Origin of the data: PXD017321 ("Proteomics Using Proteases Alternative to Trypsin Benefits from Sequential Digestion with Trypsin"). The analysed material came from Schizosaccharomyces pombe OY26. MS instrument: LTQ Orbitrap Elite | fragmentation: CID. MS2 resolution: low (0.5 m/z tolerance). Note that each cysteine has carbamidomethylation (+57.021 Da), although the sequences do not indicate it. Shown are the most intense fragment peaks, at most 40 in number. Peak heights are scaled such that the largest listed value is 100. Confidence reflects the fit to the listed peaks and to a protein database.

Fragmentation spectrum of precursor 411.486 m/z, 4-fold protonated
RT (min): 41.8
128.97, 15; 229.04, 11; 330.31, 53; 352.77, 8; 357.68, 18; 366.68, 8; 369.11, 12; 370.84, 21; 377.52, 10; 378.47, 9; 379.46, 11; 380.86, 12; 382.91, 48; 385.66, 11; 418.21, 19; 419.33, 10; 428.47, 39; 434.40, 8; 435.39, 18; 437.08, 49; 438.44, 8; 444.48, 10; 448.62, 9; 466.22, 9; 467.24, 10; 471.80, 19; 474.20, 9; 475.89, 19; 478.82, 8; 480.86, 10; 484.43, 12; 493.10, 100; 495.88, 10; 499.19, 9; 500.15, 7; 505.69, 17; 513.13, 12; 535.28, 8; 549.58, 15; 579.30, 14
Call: DAKRRLDELKAKAE, probability 99%
PTMs: none
Formula: C69H123N23O23
Monoisotopic mass: 1641.9162 Da
Share of listed intensity explained: 36%
Bonds covered: 5 of 13
Source protein: Heat shock protein 104 (hsp104, O94641)
Organism: Schizosaccharomyces pombe
Neutral mass: 1641.915 Da
Residues whose order the peaks leave open: D1-L6, A11-E14
Peak identities:
128.97, 15 "unassigned"; 229.04, 11 "unassigned"; 330.31, 53 "y6^2"; 352.77, 8 "unassigned"; 357.68, 18 "unassigned"; 366.68, 8 "b9^3"; 369.11, 12 "unassigned"; 370.84, 21 "b6^2"; 377.52, 10 "unassigned"; 378.47, 9 "unassigned"; 379.46, 11 "unassigned"; 380.86, 12 "unassigned"; 382.91, 48 "unassigned"; 385.66, 11 "unassigned"; 418.21, 19 "y4"; 419.33, 10 "unassigned"; 428.47, 39 "b7^2"; 434.40, 8 "unassigned"; 435.39, 18 "unassigned"; 437.08, 49 "unassigned"; 438.44, 8 "unassigned"; 444.48, 10 "unassigned"; 448.62, 9 "unassigned"; 466.22, 9 "unassigned"; 467.24, 10 "unassigned"; 471.80, 19 "unassigned"; 474.20, 9 "unassigned"; 475.89, 19 "unassigned"; 478.82, 8 "unassigned"; 480.86, 10 "unassigned"; 484.43, 12 "unassigned"; 493.10, 100 "b8^2"; 495.88, 10 "unassigned"; 499.19, 9 "unassigned"; 500.15, 7 "unassigned"; 505.69, 17 "unassigned"; 513.13, 12 "unassigned"; 535.28, 8 "unassigned"; 549.58, 15 "b9^2"; 579.30, 14 "unassigned"